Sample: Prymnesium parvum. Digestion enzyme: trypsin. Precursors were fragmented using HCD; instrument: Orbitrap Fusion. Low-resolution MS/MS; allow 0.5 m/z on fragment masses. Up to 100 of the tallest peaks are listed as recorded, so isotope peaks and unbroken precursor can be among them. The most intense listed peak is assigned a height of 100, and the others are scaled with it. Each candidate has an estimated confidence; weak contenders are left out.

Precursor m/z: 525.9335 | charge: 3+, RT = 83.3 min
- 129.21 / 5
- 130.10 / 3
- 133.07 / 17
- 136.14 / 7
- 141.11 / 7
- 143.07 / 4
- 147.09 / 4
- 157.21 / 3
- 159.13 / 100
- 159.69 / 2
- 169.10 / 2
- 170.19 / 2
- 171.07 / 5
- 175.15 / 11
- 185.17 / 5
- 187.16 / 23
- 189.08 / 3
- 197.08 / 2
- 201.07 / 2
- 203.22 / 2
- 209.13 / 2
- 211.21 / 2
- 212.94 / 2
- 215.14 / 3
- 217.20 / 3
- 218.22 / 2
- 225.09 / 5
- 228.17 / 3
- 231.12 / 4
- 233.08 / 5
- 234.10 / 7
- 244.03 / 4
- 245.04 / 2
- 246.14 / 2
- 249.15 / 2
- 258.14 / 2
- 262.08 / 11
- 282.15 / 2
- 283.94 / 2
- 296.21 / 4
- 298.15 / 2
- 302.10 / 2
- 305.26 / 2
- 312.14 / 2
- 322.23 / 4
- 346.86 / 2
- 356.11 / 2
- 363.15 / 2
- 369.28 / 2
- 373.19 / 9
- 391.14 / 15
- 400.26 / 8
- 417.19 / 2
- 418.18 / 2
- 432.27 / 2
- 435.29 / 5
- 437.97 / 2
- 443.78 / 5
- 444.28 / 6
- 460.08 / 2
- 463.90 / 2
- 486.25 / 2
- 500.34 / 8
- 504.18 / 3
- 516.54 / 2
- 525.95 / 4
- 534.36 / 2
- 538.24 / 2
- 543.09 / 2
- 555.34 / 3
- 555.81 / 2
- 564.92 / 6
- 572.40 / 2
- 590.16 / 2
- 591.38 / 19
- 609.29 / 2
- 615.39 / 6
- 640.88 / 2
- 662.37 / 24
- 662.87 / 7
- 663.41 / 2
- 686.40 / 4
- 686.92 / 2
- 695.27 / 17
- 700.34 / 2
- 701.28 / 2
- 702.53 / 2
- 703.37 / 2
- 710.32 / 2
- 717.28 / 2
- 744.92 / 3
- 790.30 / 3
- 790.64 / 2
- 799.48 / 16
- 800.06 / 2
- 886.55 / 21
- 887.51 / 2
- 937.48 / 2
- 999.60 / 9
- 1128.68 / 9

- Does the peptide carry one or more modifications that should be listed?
  Yes, the peptide has carbamidomethylation on C3.

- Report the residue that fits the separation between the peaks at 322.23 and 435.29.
  The gap is 113.06, which matches leucine or isoleucine (L/I), residue mass 113.08.

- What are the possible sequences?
  - SVC[Carbamidomethyl]TELSHAGVLFR: 0.99

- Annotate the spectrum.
  159.13 a2+; 175.15 y1+; 187.16 b2+; 322.23 y2+; 400.26 y7++; 435.29 y3+; 443.78 y8++; 500.34 y9++; 564.92 y10++; 591.38 y5+; 615.39 y11++; 662.37 y6+ or a6+; 695.27 y12++; 744.92 y13++; 799.48 y7+; 886.55 y8+; 887.51 y8+ iso1; 999.60 y9+; 1128.68 y10+